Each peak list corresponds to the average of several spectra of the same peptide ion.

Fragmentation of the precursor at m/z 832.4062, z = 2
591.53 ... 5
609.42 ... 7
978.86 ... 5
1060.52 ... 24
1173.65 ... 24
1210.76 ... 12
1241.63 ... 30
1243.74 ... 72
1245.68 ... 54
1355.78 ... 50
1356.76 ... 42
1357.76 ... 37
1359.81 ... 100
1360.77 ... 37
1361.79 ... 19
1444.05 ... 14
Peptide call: (itraq8)-N(deam)ALENYAYNMR
Estimated confidence: weak, 50%
Next best: nothing close
Matched peaks:
y8: 1060.52
y9: 1173.65

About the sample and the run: The sample under study is from Arabidopsis thaliana. Fragmentation: CID. Low-resolution MS/MS; allow 0.5 m/z on fragment masses.